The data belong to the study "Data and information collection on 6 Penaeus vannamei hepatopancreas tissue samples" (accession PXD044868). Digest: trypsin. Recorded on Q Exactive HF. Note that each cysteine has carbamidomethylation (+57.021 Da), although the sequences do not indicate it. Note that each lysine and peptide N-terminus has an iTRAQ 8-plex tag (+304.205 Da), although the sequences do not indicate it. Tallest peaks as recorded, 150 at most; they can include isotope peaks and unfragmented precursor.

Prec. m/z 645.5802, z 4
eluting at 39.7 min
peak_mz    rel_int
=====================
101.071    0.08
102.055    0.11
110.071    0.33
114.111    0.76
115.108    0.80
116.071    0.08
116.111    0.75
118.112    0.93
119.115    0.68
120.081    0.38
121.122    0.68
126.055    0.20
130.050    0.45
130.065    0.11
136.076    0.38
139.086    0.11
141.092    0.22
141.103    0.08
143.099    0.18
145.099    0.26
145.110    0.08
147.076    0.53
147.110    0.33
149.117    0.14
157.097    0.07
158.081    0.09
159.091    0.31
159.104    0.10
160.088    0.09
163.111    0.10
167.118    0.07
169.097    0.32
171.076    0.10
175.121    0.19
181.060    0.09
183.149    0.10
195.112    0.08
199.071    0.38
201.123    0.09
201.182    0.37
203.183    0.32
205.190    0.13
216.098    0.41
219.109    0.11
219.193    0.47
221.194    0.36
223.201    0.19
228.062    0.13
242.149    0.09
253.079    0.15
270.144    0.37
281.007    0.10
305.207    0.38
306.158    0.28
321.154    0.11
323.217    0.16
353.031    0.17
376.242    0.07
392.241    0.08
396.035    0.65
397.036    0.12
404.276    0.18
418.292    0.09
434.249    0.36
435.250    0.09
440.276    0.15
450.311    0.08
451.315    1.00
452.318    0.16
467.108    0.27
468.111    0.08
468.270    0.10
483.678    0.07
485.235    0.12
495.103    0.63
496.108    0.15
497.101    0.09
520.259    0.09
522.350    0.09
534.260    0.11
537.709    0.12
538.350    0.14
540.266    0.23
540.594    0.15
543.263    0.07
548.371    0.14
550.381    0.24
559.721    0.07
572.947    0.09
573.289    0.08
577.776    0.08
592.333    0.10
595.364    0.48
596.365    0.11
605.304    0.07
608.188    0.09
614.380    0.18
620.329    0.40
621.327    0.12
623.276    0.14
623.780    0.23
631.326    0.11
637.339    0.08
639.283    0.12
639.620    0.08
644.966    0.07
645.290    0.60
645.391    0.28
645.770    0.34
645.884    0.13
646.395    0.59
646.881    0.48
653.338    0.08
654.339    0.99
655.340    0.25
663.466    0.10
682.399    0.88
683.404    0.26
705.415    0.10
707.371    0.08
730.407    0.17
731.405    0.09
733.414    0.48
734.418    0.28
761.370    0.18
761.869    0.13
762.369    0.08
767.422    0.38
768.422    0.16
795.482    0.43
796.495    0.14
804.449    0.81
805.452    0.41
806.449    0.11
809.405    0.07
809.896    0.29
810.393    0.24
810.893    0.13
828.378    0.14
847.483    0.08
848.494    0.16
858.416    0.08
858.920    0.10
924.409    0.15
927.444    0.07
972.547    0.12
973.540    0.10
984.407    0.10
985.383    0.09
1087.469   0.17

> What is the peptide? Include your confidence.
1) SFDIPPPPMDESNPHYK (high)

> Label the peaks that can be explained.
451.315 y1, 614.380 y2, 848.494 y4, 761.370 y10++, 809.896 y11++, 540.266 y11+++, 858.416 y12++, 392.241 b1, 654.339 b3, 767.422 b4, 102.055 E immonium, 110.071 H immonium, 136.076 Y immonium, 114.111 reporter ion, 115.108 reporter ion, 116.111 reporter ion, 118.112 reporter ion, 119.115 reporter ion, 121.122 reporter ion, 452.318 y1 M+1, 655.340 b3 M+1, 761.869 y10++ M+1, 762.369 y10++ M+2, 768.422 b4 M+1, 810.393 y11++ M+1, 810.893 y11++ M+2, 858.920 y12++ M+1

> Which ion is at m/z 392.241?
The ion at m/z 392.241 is b1, corresponding to the first residue (S), charge 1+.